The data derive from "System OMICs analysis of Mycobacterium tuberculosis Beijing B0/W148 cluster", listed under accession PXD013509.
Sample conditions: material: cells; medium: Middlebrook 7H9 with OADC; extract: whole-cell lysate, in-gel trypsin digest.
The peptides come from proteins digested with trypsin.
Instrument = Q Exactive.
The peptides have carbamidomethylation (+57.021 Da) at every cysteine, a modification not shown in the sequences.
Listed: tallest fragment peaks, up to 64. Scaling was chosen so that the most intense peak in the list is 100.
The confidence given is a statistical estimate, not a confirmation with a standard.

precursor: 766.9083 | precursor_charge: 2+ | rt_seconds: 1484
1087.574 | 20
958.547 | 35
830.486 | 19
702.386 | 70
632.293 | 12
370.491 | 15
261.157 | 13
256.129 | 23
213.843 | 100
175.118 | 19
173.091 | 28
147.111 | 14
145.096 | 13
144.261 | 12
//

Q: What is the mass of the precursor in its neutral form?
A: It comes to 1531.802 Da, via (m/z − 1.00728) × 2.

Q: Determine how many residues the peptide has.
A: 15 amino acid residues.

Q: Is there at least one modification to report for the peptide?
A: No, none to report.

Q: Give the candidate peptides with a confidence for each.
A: TATATEGAKPPFVSR
Confidence: confident

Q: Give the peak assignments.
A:
* 175.12 = y1
* 702.39 = y6
* 830.49 = y7
* 958.55 = y9
* 1087.57 = y10
* 173.09 = b2
* 632.29 = b7
* 256.13 = b3-H2O
* 145.10 = a2

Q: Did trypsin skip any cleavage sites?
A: Zero.